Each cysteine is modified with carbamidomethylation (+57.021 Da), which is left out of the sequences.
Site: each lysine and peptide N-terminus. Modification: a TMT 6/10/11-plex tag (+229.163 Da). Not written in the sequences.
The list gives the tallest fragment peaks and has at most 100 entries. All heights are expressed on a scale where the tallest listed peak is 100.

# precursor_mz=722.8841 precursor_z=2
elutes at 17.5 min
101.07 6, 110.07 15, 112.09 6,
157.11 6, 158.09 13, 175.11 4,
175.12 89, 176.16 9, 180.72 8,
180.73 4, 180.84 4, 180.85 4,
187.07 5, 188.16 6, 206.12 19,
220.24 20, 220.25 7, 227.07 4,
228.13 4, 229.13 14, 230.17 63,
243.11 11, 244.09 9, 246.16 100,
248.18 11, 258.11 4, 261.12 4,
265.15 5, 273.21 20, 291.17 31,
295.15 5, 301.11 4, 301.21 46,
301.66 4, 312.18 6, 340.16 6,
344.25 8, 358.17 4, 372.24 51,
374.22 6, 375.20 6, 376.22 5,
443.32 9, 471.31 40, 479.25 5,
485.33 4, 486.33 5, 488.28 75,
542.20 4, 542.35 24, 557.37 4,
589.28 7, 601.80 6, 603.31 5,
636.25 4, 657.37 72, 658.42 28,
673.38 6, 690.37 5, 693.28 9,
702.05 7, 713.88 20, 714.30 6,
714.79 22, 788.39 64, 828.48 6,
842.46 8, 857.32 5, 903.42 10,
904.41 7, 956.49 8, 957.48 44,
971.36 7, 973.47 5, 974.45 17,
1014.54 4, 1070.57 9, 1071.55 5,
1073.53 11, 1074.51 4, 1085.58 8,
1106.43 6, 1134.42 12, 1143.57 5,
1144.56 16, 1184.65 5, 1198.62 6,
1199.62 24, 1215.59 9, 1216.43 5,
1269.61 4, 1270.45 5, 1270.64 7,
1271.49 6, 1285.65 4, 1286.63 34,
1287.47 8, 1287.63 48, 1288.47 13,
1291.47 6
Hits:
1. AAVAN[Deamidated]GQDIEAR, 99%
Modifications: deamidation on N5
Precursor mass error: +1.1 ppm
Intensity explained: 62%
Bonds covered: 10 of 11
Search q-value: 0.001
From protein: Iron-containing alcohol dehydrogenase (DQK91_21595, A0A6P1Z9T4)
Residues the ladder does not order: G6-Q7
Fragment annotation: 175.12 [y1], 246.16 [y2], 375.20 [y3], 488.28 [y4], 603.31 [y5], 788.39 [y7], 903.42 [y8], 974.45 [y9], 1073.53 [y10], 1144.56 [y11], 301.21 [b1], 372.24 [b2], 471.31 [b3], 542.35 [b4], 657.37 [b5], 842.46 [b7], 957.48 [b8], 1070.57 [b9], 1199.62 [b10], 1270.64 [b11], 157.11 [y1-H2O], 158.09 [y1-NH3], 229.13 [y2-NH3], 358.17 [y3-NH3], 273.21 [a1], 344.25 [a2], 443.32 [a3], 713.88 [precursor-H2O++], 187.07 [AN[Deamidated] internal], 244.09 [QD internal], 301.11 [N[Deamidated]GQ internal], 101.07 [Q immonium], 112.09 [R-NH3 immonium], 230.17 [intact tag]

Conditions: Organism of origin: Oceanidesulfovibrio marinus. The proteins had been digested by trypsin. The fragmentation method was HCD, and the measurements were made on Q Exactive Plus.